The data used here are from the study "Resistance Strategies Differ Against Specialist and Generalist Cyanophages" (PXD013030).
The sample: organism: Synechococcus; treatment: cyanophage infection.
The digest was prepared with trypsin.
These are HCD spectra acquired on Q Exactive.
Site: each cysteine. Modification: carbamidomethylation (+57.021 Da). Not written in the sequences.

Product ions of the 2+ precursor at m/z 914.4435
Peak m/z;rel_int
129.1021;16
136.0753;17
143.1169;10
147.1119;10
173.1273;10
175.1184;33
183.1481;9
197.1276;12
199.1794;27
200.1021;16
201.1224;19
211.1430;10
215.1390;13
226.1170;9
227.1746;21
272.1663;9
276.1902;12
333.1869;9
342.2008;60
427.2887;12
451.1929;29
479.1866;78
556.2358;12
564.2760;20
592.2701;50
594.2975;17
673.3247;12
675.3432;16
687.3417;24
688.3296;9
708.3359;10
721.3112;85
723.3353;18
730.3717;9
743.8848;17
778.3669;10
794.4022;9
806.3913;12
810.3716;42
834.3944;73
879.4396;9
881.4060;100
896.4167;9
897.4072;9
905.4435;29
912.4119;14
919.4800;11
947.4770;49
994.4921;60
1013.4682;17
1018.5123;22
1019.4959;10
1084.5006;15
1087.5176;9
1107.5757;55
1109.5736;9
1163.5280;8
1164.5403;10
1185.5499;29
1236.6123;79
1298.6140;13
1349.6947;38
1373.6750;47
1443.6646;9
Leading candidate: (-17.03)-QETHLELIASENFASR
How sure: high
Modifications: cyclisation to pyroglutamate on the N-terminus; Theoretical neutral mass: 1826.8799 Da; Precursor error: -4.1 ppm; Share of listed intensity explained: 64%; Cleavages seen: 12 of 15; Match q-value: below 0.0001; Observed mass: 1826.872 Da
Assignments: {"175.1184": "y1+", "199.1794": "internal LI-CO", "227.1746": "internal LI", "333.1869": "y3+", "451.1929": "a4+", "479.1866": "b4+", "564.2760": "a5+", "592.2701": "b5+", "594.2975": "y5+", "675.3432": "y12++", "721.3112": "b6+", "723.3353": "y6+", "743.8848": "y13++", "794.4022": "y14++", "810.3716": "y7+", "834.3944": "b7+", "881.4060": "y8+", "905.4435": "parent-H2O++", "919.4800": "a8+", "947.4770": "b8+", "994.4921": "y9+", "1018.5123": "b9+", "1107.5757": "y10+", "1236.6123": "y11+", "1349.6947": "y12+"}